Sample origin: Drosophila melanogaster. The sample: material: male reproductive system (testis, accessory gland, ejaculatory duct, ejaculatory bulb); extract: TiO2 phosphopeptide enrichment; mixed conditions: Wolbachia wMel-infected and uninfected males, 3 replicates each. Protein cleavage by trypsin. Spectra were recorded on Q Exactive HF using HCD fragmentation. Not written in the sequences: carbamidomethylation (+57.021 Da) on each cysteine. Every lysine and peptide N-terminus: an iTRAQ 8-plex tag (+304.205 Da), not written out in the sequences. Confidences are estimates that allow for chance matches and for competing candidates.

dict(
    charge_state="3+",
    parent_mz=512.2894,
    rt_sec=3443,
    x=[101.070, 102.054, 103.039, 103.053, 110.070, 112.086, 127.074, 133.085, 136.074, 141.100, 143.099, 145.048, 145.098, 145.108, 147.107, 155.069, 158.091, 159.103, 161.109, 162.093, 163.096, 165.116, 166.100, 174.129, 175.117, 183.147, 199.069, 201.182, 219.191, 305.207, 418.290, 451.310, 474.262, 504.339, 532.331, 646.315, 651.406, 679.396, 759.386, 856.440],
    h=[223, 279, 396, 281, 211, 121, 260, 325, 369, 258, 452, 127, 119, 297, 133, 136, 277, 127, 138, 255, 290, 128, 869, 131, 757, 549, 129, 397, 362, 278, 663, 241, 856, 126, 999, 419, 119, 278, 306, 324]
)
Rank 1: LNFPIGDIGER, probability 0.99
Monoisotopic mass: 1533.8458 Da
Precursor error: +0.4 ppm
Bonds covered: 7 of 10
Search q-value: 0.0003
From protein: fumarate hydratase (Fum2, Q9W3X5)
Protein positions: 69-79
Species: Drosophila melanogaster
Observed mass: 1533.846 Da
Fragment assignments: 532.33 (b2), 474.26 (y4), 175.12 (y1), 418.29 (b1), 646.32 (y6), 856.44 (y8), 759.39 (y7), 102.05 (E immonium), 305.21 (whole tag), 679.40 (b3), 158.09 (y1-NH3), 504.34 (a2), 112.09 (R-NH3 immonium), 651.41 (a3)